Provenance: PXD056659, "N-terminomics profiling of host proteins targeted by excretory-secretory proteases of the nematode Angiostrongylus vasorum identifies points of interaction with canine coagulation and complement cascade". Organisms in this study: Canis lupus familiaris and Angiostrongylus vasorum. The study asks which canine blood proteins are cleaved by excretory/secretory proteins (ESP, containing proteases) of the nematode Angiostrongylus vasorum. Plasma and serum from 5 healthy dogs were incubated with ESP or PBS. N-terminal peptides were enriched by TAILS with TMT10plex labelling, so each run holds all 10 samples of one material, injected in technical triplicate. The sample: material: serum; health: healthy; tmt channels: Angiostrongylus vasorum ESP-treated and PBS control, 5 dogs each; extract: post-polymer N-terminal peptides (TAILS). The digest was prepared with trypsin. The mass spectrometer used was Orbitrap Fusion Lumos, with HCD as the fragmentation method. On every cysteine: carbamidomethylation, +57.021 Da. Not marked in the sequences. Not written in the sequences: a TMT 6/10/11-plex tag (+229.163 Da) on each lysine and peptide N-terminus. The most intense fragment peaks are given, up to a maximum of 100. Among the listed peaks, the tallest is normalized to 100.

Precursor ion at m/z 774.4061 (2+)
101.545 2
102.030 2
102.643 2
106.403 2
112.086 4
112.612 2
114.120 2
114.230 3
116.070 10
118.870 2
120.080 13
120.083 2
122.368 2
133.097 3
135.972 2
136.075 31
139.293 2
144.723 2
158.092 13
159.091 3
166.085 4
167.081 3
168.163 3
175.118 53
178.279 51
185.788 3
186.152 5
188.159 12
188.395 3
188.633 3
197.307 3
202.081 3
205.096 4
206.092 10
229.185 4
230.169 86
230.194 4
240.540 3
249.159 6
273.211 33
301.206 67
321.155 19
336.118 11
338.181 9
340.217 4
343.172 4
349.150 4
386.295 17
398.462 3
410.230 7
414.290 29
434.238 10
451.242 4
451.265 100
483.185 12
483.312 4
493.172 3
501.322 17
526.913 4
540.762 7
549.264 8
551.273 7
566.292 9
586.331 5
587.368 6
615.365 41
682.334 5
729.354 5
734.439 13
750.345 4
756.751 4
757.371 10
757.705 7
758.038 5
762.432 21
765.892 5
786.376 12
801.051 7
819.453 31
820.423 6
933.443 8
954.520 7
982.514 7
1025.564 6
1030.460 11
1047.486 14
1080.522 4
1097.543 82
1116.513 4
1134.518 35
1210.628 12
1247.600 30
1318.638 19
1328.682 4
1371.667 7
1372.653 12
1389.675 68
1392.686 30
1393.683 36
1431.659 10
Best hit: AISNFGYDLYR [near certain]
Calculated monoisotopic mass: 1546.7983 Da
Precursor error: -0.4 ppm
Matched intensity: 67%
Backbone bonds with an ion: 10 of 10
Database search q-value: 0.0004
Protein match: Serpin family F member 1 (SERPINF1, A0A8C0PWC9)
Termini: one end was not made by the enzyme
Peaks accounted for:
  112.086 immonium R-NH3
  120.080 immonium F
  136.075 immonium Y
  158.092 y1-NH3
  175.118 y1
  202.081 int(SN)
  205.096 int(FG)
  230.169 intact tag
  273.211 a1
  301.206 b1
  321.155 y2-NH3
  336.118 int(GYD)
  338.181 y2
  349.150 int(SNF)
  386.295 a2
  414.290 b2
  434.238 y3-NH3
  451.265 y3
  483.185 int(FGYD)
  483.312 b3-H2O
  501.322 b3
  549.264 y4-NH3
  566.292 y4
  587.368 a4
  615.365 b4
  729.354 y5
  734.439 a5
  762.432 b5
  765.892 precursor-NH3++
  786.376 y6
  819.453 b6
  933.443 y7
  954.520 a7
  982.514 b7
  1030.460 y8-NH3
  1047.486 y8
  1080.522 b8-NH3
  1097.543 b8
  1116.513 y9-H2O
  1134.518 y9
  1210.628 b9
  1247.600 y10